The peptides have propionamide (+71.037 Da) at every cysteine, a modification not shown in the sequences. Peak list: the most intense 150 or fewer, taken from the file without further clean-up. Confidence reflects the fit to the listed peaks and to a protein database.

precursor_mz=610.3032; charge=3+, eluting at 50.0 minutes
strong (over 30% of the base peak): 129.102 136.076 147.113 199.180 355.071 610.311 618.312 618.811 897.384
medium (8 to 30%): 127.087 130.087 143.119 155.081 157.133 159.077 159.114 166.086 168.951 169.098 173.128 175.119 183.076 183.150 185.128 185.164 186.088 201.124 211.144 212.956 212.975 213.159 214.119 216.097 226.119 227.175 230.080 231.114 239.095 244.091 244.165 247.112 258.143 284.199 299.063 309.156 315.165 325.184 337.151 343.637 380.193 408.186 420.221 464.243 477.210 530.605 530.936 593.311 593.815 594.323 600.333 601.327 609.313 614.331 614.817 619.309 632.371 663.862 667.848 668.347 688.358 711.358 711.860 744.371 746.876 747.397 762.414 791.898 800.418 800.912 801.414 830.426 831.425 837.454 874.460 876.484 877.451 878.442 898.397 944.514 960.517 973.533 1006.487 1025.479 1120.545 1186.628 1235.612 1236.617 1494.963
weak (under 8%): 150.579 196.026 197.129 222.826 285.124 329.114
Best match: (pyro)-QAGPASVPLKSEEEFEK
Conf.: confident
Mods: cyclisation to pyroglutamate on the N-terminus; Monoisotopic mass: 1827.8891 Da; Error: -0.7 ppm; Matched intensity: 37%; Species: Bos taurus; Neutral mass: 1827.888 Da
Fragment annotation: 147.113 y1 +K, 897.384 y7, 1025.479 y8 +K, 1235.612 y10 +PL, 618.312 y10++, 667.848 y11++ +V, 711.358 y12++ +S, 746.876 y13++ +A, 530.605 y14+++ +P, 183.076 b2 +(pyro)-QA, 337.151 b4 +GP, 408.186 b5 +A, 129.102 y1-H2O, 130.087 y1-NH3, 258.143 y2-H2O, 1120.545 y9-H2O, 477.210 b6-H2O, 155.081 a2, 309.156 a4, 380.193 a5, 226.119 int(AGP), 530.936 y14+++ 13C, 618.811 y10++ 13C, 619.309 y10++ 13C2, 668.347 y11++ 13C, 711.860 y12++ 13C, 1236.617 y10 13C

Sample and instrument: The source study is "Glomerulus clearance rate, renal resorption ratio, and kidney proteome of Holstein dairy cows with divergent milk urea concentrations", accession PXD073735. Species: Bos taurus. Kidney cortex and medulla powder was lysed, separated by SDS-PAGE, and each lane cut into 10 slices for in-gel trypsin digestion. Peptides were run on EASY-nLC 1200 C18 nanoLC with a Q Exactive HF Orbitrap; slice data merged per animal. Conditions of this sample: strain: German Holstein; material: kidney cortex and medulla; medium: total mixed ration, 15% crude protein. Digested with trypsin. Tandem mass spectra were obtained on Q Exactive HF.